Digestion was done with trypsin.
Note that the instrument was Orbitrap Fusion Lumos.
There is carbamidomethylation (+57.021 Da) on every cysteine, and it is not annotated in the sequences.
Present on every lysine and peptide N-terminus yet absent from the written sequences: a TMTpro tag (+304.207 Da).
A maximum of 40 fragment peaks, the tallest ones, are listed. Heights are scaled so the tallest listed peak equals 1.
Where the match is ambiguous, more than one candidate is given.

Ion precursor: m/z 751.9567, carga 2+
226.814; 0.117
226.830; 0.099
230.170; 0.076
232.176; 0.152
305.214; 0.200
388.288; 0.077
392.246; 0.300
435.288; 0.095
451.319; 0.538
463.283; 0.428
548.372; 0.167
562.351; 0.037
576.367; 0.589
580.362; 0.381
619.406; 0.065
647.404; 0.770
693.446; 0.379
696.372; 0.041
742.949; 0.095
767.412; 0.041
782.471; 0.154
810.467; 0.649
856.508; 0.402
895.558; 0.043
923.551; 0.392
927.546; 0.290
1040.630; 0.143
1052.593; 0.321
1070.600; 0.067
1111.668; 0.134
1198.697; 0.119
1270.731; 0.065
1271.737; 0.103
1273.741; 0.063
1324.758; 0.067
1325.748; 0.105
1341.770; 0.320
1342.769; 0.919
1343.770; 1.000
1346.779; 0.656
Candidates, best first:
1. SALAYLEK | high
Modified residues: only the fixed ones | Calculated monoisotopic mass: 1501.9001 Da | Precursor mass error: -0.8 ppm | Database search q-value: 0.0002 | Neutral mass: 1501.899 Da | Order taken from the database: none
Peak annotations: y1 +K at 451.319, y2 +E at 580.362, y3 +L at 693.446, y4 +Y at 856.508, y5 +A at 927.546, y6 +L at 1040.630, y7 +A at 1111.668, b1 +S at 392.246, b2 +A at 463.283, b3 +L at 576.367, b4 +A at 647.404, b5 +Y at 810.467, b6 +L at 923.551, b7 +E at 1052.593, y2-H2O at 562.351, a2 at 435.288, a3 at 548.372, a4 at 619.406, a5 at 782.471, a6 at 895.558, precursor-H2O++ at 742.949, cleaved tag at 305.214